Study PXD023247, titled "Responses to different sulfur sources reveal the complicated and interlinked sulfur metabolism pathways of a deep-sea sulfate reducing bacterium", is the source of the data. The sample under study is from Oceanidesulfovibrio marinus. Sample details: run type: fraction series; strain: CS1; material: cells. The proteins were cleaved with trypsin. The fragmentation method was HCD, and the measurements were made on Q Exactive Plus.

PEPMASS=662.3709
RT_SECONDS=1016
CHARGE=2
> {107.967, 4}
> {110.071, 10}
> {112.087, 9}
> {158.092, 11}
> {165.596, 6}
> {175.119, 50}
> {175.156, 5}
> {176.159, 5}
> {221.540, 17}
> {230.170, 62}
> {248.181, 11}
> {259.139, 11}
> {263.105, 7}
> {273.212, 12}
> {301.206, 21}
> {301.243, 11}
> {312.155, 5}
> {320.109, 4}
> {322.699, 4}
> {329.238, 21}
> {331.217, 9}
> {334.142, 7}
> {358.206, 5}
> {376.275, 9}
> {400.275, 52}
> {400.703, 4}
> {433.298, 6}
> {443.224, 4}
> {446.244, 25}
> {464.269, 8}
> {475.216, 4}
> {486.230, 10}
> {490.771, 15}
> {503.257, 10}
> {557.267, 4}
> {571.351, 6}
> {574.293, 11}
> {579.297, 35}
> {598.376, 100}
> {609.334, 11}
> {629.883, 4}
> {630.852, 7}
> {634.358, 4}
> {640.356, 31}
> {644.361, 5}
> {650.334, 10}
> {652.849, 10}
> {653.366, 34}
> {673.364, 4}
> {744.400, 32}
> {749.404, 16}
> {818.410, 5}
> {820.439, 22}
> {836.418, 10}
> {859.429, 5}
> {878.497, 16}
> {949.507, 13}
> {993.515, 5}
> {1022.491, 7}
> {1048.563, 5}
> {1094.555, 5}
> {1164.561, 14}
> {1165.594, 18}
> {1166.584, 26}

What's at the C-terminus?
R, that is, arginine.

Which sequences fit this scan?
(tmt)-TDTTSTIVTR - secure, 99%

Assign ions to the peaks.
immonium R-NH3 112.087 | y(1)-NH3 158.092 | y(1) 175.119 | whole tag 230.170 | y(2)-NH3 259.139 | b(1) 331.217 | y(3)-NH3 358.206 | b(2) 446.244 | y(5)-H2O 571.351 | precursor-H2O^2 653.366 | b(6)-H2O 818.410 | b(6) 836.418 | y(8) 878.497 | b(7) 949.507 | y(9) 993.515 | b(8) 1048.563

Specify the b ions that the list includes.
b1, b2, b6, b7 and b8.